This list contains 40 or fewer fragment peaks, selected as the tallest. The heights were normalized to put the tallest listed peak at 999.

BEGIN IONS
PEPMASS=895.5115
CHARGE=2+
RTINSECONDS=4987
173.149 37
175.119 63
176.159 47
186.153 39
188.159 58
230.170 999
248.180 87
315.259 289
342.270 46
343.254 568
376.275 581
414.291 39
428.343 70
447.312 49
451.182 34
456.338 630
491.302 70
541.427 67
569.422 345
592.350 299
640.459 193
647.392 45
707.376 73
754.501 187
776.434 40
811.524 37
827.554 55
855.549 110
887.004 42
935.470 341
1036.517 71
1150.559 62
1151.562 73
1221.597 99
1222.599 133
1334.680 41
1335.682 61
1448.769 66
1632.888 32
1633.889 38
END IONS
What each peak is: 230.170 intact tag, 315.259 a1, 343.254 b1, 376.275 y1, 428.343 a2, 456.338 b2, 491.302 y2, 541.427 a3, 569.422 b3, 592.350 y3, 640.459 b4, 707.376 y4, 754.501 b5, 827.554 a6, 855.549 b6, 887.004 precursor-NH3²⁺, 935.470 y6, 1036.517 y7, 1150.559 y8, 1151.562 y8+i, 1221.597 y9, 1222.599 y9+i, 1334.680 y10, 1335.682 y10+i
Putative IDs: {"[TMT6plex]-ILIANTPMDTDK[TMT6plex]": "confident"}
PTMs: a TMT 6/10/11-plex tag on the N-terminus and a TMT 6/10/11-plex tag on K12 | Molecular formula: C73[13C]8H138N16[15N]2O24S | Calculated monoisotopic mass: 1789.0061 Da | Backbone bonds with an ion: 10 of 11 | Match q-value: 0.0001 | Source protein: T-complex protein 1 subunit beta (CCT2, Q9W392) | Residues: 237-248 | Protein's organism: Drosophila melanogaster | Residues the ladder does not order: P7-M8

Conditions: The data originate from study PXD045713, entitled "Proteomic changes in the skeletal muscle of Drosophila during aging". The sample derives from Drosophila melanogaster. Sample conditions: run type: fraction series; strain: w1118; material: thorax (skeletal muscle), male; mixed conditions: age 1 week and 8 weeks; fraction: 6. The digestion used trypsin. Spectra from Orbitrap Fusion, fragmentation method HCD.